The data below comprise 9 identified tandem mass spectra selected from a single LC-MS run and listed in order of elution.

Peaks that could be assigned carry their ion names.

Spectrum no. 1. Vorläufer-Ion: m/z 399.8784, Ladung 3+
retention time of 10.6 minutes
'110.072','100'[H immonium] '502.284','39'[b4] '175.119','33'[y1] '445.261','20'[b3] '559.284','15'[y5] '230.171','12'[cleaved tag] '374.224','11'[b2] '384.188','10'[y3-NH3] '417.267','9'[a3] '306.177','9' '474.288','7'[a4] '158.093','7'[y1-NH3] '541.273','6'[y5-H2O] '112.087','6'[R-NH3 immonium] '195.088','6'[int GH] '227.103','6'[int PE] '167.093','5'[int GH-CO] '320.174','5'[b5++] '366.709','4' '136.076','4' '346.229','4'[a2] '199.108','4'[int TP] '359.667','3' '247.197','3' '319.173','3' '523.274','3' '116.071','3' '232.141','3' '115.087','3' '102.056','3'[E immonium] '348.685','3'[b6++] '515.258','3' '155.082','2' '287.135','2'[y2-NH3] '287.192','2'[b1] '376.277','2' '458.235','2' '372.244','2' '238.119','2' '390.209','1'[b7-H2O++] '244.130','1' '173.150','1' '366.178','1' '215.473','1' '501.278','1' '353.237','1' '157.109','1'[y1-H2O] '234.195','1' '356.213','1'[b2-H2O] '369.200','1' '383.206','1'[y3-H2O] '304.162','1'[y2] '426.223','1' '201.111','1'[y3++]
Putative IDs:
  (tmt)-GSAGHGTPER (99%)
Modified residues: a TMT 6/10/11-plex tag on the N-terminus | Precursor error: +2.7 ppm | Species: Mus musculus | Precursor neutral mass: 1196.613 Da | Order not fixed by the main ion series: none

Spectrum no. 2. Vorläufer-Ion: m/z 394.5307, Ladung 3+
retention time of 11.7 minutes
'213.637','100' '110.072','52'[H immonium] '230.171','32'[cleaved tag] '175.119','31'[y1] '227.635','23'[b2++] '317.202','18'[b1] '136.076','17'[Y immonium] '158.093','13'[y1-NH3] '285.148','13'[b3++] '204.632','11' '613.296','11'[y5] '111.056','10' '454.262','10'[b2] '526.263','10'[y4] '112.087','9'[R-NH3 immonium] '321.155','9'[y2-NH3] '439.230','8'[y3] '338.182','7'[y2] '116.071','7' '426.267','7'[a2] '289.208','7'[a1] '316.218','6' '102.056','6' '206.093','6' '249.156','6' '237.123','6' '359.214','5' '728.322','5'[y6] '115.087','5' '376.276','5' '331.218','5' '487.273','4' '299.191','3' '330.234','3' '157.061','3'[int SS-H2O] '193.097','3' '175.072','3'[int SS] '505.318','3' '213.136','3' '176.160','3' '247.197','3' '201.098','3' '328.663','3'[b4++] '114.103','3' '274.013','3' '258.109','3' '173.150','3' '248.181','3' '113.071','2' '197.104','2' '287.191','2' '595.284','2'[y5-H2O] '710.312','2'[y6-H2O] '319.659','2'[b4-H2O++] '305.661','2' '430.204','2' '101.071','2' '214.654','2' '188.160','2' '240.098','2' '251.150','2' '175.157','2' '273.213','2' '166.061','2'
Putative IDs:
  (tmt)-SHDSSTYR (99%)
Modified residues: a TMT 6/10/11-plex tag on the N-terminus | Precursor error: +2.3 ppm | Species: Mus musculus | Precursor neutral mass: 1180.570 Da | Order not fixed by the main ion series: none

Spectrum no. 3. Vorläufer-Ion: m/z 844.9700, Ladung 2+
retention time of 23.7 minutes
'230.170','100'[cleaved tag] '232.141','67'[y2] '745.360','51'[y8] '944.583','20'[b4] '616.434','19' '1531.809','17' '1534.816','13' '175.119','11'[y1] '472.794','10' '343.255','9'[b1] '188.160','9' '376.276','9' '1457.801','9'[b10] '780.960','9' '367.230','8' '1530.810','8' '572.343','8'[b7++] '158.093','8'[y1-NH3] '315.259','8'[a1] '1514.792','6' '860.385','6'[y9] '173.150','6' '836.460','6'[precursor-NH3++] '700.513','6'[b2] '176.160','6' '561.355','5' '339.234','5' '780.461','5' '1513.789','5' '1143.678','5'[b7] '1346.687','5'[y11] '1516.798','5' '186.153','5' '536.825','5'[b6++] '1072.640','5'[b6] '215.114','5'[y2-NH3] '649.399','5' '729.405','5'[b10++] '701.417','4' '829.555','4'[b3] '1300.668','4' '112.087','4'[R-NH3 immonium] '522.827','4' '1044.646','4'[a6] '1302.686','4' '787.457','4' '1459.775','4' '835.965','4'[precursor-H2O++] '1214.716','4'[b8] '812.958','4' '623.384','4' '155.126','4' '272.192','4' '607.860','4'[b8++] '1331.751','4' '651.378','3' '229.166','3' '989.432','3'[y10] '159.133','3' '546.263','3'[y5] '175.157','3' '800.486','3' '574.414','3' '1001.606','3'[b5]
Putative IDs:
  (tmt)-IK(tmt)EDGAAAQDGR (99%)
Modified residues: a TMT 6/10/11-plex tag on the N-terminus and a TMT 6/10/11-plex tag on K2 | Precursor error: -0.3 ppm | Precursor neutral mass: 1687.925 Da | Order not fixed by the main ion series: Q9-D10

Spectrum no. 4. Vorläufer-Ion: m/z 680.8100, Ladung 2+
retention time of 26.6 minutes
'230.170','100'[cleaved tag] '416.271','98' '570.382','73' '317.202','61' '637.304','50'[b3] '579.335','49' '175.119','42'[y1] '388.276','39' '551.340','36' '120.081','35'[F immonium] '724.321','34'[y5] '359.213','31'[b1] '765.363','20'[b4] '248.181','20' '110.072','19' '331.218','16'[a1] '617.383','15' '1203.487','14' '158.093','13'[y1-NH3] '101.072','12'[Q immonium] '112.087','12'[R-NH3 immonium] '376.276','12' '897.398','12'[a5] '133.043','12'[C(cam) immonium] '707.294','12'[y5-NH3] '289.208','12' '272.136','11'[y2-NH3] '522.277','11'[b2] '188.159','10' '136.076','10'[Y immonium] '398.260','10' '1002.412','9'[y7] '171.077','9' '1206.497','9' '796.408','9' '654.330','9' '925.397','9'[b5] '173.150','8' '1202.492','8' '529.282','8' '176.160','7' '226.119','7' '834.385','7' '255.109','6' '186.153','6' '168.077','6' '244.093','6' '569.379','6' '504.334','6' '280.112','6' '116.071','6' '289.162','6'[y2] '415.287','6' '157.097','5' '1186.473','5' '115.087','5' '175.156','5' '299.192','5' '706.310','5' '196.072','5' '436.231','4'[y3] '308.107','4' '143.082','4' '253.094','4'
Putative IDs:
  (tmt)-EYDQC(cam)FNR (90%)
Modified residues: a TMT 6/10/11-plex tag on the N-terminus and carbamidomethylation on C5 | Precursor error: -1.9 ppm | Species: Mus musculus | Precursor neutral mass: 1359.605 Da | Order not fixed by the main ion series: none

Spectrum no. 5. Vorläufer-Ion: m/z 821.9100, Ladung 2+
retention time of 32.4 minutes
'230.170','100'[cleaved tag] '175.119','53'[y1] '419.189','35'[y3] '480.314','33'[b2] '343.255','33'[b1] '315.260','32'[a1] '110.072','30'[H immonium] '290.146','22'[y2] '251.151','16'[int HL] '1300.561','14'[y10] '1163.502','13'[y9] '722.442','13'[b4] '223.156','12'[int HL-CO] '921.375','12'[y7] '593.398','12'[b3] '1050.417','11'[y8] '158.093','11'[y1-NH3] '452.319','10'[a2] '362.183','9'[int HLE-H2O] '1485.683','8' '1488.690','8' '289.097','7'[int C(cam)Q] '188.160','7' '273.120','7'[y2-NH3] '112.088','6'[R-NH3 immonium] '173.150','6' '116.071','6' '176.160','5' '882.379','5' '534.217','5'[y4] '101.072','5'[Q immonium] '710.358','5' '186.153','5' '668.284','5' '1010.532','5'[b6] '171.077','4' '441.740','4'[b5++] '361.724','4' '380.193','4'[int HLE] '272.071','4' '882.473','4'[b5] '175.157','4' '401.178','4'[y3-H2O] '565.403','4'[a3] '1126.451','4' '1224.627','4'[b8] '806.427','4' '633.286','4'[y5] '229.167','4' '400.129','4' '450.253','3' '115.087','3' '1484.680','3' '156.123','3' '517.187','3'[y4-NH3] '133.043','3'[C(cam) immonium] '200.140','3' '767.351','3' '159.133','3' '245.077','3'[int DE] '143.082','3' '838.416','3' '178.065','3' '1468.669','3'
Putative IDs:
  (tmt)-IHLEC(cam)QVDEDR (99%)
Modified residues: a TMT 6/10/11-plex tag on the N-terminus and carbamidomethylation on C5 | Precursor error: +4.3 ppm | Species: Mus musculus | Precursor neutral mass: 1641.805 Da | Order not fixed by the main ion series: none

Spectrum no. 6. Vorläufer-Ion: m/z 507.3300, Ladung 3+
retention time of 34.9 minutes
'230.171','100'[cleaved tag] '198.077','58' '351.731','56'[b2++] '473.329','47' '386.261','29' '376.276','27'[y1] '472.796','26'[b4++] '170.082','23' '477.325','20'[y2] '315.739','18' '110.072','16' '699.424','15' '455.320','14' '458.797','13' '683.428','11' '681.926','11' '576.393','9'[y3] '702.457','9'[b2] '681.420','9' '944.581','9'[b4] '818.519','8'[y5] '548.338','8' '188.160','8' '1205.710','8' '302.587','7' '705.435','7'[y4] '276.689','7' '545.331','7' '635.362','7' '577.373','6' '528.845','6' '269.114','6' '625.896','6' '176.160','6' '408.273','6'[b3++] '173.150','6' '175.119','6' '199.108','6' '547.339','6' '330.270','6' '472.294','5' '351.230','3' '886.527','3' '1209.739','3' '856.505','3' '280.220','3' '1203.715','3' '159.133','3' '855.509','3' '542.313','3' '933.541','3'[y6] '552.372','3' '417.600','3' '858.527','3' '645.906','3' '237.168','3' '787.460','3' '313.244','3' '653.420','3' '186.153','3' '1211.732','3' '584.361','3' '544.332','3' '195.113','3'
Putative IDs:
  (tmt)-K(tmt)DIEVTK(tmt) (99%)
Modified residues: a TMT 6/10/11-plex tag on the N-terminus, a TMT 6/10/11-plex tag on K1 and a TMT 6/10/11-plex tag on K7 | Precursor error: +6.0 ppm | Species: Mus musculus | Precursor neutral mass: 1518.968 Da | Order not fixed by the main ion series: none

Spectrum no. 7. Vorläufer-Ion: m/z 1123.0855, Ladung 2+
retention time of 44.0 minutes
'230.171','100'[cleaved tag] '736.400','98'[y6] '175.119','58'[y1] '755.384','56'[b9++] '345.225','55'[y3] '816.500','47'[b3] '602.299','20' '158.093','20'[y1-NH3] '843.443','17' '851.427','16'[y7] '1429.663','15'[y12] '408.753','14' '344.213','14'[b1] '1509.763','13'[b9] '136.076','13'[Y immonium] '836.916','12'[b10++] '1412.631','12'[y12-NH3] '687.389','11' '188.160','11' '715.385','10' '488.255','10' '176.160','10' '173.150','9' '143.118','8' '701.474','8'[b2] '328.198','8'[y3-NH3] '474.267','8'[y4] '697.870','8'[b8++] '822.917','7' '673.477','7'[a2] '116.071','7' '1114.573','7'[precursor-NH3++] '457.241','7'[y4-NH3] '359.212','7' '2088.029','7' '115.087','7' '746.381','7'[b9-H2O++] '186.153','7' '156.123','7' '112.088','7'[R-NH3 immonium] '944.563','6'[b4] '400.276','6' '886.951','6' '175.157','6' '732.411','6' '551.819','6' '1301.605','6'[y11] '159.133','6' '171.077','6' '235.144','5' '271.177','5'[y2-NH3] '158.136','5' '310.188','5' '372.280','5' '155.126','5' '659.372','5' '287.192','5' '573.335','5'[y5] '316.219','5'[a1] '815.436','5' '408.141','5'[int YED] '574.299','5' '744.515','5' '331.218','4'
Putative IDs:
  (tmt)-NK(tmt)DQGTYEDYVEGLR (99%)
Modified residues: a TMT 6/10/11-plex tag on the N-terminus and a TMT 6/10/11-plex tag on K2 | Precursor error: +6.1 ppm | Species: Mus musculus | Precursor neutral mass: 2244.156 Da | Order not fixed by the main ion series: G5-E8, G13-L14

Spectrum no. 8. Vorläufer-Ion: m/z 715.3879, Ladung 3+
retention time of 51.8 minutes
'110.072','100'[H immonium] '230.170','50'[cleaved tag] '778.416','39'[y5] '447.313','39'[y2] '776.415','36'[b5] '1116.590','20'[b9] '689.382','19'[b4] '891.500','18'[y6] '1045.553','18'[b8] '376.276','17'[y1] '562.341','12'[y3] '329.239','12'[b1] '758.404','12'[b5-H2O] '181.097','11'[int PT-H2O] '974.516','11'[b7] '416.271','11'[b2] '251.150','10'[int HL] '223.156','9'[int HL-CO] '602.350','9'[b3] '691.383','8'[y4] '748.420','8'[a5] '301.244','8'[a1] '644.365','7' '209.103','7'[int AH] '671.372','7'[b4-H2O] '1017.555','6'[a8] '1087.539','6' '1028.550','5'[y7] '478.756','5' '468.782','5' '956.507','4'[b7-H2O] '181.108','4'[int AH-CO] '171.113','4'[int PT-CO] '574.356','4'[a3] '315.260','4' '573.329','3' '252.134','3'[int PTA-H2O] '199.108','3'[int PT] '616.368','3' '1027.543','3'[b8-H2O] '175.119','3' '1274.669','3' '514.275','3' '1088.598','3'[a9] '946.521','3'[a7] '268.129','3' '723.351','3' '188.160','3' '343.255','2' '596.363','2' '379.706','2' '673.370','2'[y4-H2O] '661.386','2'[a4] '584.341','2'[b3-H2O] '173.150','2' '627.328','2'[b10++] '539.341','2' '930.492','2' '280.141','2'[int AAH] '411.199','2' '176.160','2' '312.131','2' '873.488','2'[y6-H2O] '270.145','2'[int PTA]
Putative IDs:
  (tmt)-VSWSSPTAAHLSEDAK(tmt) (99%)
Modified residues: a TMT 6/10/11-plex tag on the N-terminus and a TMT 6/10/11-plex tag on K16 | Precursor error: +4.8 ppm | Species: Mus musculus | Precursor neutral mass: 2143.142 Da | Order not fixed by the main ion series: P6-T7

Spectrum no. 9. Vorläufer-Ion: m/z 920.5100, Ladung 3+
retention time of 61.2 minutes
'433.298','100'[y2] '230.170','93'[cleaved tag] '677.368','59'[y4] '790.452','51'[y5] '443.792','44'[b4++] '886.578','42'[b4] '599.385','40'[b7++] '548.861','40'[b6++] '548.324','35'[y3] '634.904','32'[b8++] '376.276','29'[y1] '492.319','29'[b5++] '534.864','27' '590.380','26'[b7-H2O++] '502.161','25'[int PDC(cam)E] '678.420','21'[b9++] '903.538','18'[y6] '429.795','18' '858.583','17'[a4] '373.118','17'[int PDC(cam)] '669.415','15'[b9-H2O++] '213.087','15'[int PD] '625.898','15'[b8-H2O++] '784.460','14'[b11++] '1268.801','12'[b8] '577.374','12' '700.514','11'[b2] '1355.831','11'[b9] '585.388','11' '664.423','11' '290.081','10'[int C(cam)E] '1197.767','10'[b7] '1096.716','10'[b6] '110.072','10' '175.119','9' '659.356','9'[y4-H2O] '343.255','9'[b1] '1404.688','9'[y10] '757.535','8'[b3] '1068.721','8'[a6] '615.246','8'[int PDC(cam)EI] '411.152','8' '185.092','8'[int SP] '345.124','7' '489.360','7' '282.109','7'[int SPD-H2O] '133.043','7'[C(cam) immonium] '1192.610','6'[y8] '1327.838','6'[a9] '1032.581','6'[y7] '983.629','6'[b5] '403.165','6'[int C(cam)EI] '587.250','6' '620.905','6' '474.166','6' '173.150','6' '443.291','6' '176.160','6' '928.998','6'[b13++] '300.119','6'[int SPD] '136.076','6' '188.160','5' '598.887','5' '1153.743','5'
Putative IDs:
  (tmt)-LK(tmt)GEPLTASPDC(cam)EIIEDGK(tmt) (99%)
Modified residues: a TMT 6/10/11-plex tag on the N-terminus, a TMT 6/10/11-plex tag on K2, carbamidomethylation on C12 and a TMT 6/10/11-plex tag on K19 | Precursor error: +1.8 ppm | Species: Mus musculus | Precursor neutral mass: 2758.508 Da | Order not fixed by the main ion series: P10-D11

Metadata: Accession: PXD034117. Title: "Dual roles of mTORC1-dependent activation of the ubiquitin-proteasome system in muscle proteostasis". Material from Mus musculus was analysed. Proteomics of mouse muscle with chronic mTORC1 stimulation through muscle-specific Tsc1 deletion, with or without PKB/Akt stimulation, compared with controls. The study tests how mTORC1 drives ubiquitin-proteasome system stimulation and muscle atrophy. The proteins were cleaved with trypsin. Measured on Q Exactive HF.